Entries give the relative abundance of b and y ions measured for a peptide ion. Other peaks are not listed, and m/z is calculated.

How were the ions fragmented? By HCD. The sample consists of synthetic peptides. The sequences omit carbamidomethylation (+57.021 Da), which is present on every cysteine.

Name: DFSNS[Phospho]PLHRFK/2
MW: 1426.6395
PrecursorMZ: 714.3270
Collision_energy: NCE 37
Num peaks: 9
147.113 14 y1
263.103 37 b2
294.181 20 y2
350.135 5 b3
399.243 11 y6++
450.282 32 y3
587.341 58 y4
700.425 14 y5
797.478 100 y6

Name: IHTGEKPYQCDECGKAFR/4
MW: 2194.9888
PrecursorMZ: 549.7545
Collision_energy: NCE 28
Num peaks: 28
175.119 2 y1
251.150 36 b2
322.187 2 y2
352.198 4 b3
369.689 5 y6++
393.224 7 y3
434.211 7 y7++
491.724 2 y8++
510.887 9 y12+++
538.262 2 b5
553.585 4 y13+++
571.740 6 y9++
578.341 6 y5
615.607 14 y15+++
635.769 4 y10++
649.289 100 y16+++
665.298 3 b11++
666.357 1 b6
694.976 6 y17+++
717.300 4 y11++
738.372 4 y6
765.827 22 y12++
829.874 3 y13++
867.414 1 y7
894.396 1 y14++
922.906 1 y15++
982.441 2 y8
1142.472 2 y9

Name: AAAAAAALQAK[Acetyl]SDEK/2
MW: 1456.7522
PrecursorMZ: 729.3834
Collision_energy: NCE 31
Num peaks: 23
143.081 34 b2
147.113 5 y1
214.119 95 b3
276.155 15 y2
285.156 92 b4
356.193 84 b5
391.182 11 y3
427.230 62 b6
478.214 40 y4
480.753 2 y8++
498.267 31 b7
611.351 11 b8
648.320 37 y5
719.357 63 y6
739.410 5 b9
810.447 4 b10
847.416 57 y7
960.500 87 y8
1031.537 100 y9
1102.574 98 y10
1173.611 59 y11
1244.648 16 y12
1315.685 6 y13

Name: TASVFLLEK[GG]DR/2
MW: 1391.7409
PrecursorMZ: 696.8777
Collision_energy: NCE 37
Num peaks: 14
173.092 28 b2
175.119 19 y1
260.124 24 b3
290.146 7 y2
359.193 3 b4
506.261 2 b5
532.284 22 y3
661.326 43 y4
774.410 76 y5
887.495 68 y6
1034.563 100 y7
1133.631 17 y8
1220.663 25 y9
1291.700 2 y10

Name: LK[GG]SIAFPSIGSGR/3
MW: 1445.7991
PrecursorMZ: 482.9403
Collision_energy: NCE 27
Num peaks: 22
175.119 3 y1
232.140 1 y2
245.143 1 y5++
314.195 1 b5++
319.172 7 y3
337.185 100 y7++
356.229 5 b2
376.194 85 y4
387.729 3 b6++
410.719 9 y8++
436.255 3 b7++
443.261 4 b3
479.771 1 b8++
489.278 42 y5
546.296 1 y11++
556.345 5 b4
576.310 69 y6
627.382 65 b5
673.363 78 y7
774.451 73 b6
820.431 1 y8
958.536 9 b8

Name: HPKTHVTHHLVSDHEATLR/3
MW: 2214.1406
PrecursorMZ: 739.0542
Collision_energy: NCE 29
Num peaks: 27
175.119 14 y1
235.119 100 b2
460.288 18 y4
469.751 14 b8++
514.262 5 y9++
538.281 32 b9++
570.804 14 y10++
589.330 9 y5
594.823 32 b10++
639.333 55 y11++
644.357 18 b11++
707.863 14 y12++
726.389 45 y6
745.387 14 b13++
758.387 14 y13++
801.437 9 b7
807.921 9 y14++
841.416 14 y7
876.450 23 y15++
926.974 41 y16++
928.448 45 y8
938.495 18 b8
991.022 77 y17++
1027.517 68 y9
1039.548 59 y18++
1140.601 41 y10
1277.660 9 y11